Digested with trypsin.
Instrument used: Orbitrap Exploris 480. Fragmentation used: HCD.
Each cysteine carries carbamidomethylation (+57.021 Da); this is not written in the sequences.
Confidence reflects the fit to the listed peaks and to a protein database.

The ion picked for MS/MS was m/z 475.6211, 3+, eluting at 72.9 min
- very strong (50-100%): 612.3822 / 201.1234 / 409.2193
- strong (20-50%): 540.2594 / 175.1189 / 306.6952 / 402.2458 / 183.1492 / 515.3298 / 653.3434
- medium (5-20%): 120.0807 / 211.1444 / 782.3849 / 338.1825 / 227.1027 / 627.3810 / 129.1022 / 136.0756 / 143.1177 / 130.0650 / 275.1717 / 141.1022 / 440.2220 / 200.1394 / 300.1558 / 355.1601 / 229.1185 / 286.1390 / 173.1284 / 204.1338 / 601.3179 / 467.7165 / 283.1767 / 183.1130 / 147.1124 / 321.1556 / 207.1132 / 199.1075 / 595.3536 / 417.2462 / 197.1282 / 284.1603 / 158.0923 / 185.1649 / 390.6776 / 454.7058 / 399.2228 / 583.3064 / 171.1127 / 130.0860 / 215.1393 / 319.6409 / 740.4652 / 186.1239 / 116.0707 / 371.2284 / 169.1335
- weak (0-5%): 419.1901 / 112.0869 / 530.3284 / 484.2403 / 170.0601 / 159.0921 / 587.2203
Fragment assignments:
* 175.12 = y1 +R
* 402.25 = y3 +LN
* 515.33 = y4 +L
* 612.38 = y5 +P
* 306.70 = y5^2+
* 201.12 = b2 +VT
* 601.32 = b6
* 158.09 = y1-NH3
* 595.35 = y5-NH3
* 183.11 = b2-H2O
* 284.16 = b3-H2O
* 583.31 = b6-H2O
* 173.13 = a2
* 300.16 = internal-LGE
* 399.22 = internal-GELV
* 112.09 = immonium R-NH3
Plausible peptides: {"VTTLGELVPLLNR": "99%"}
PTMs: none
Theoretical neutral mass: 1423.8399 Da
Precursor mass error: +1.1 ppm
Matched intensity: 40%
Backbone bonds with an ion: 6 of 12
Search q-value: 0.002
Measured neutral mass: 1423.841 Da
Stretches of unproven order: V1-T2, T3-E6, L7-V8, L11-N12